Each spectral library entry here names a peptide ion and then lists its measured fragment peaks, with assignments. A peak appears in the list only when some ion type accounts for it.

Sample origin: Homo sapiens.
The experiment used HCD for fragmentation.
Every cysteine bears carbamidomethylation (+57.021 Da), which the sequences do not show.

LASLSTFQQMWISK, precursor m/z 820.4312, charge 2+
- 120.081	34 immonium F
- 129.102	20 y1-H2O
- 130.086	11 y1-NH3
- 147.113	30 y1
- 157.134	43 a2
- 159.077	13 int AS
- 159.092	12 immonium W
- 173.129	42 int SL-CO
- 185.129	66 b2
- 201.124	33 int SL
- 234.145	82 y2
- 254.150	80 b3-H2O
- 272.161	81 b3
- 288.155	11 int SLS
- 347.229	41 y3
- 367.234	11 b4-H2O
- 533.309	58 y4
- 664.349	31 y5
- 775.378	10 y6-NH3
- 792.403	31 y6
- 903.434	19 y7-NH3
- 920.467	40 y7
- 1067.536	61 y8
- 1168.586	59 y9
- 1237.601	11 y10-H2O
- 1255.615	100 y10
- 1368.692	13 y11
- 1455.725	29 y12
Match probability: 0.99

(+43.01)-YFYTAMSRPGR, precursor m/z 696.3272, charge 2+
- 104.054	6 immonium M
- 112.087	13 immonium R-NH3
- 120.081	95 immonium F
- 136.076	100 immonium Y
- 157.109	5 y1-H2O
- 175.119	40 y1
- 179.082	72 a1
- 207.076	93 b1
- 265.119	5 int YT
- 283.143	40 int FY-CO
- 311.138	26 int FY
- 312.168	7 y3-NH3
- 329.193	40 y3
- 354.144	52 b2
- 519.759	7 y9²⁺
- 555.304	12 y5-NH3
- 572.331	11 y5
- 593.293	19 y10²⁺
- 686.336	15 y6-NH3
- 687.816	29 precursor-NH3²⁺
- 703.358	7 y6
- 757.375	27 y7-NH3
- 774.394	12 y7
- 858.422	34 y8-NH3
- 875.446	18 y8
- 1021.475	21 y9-NH3
- 1038.504	10 y9
- 1168.561	6 y10-NH3
Match probability: 0.99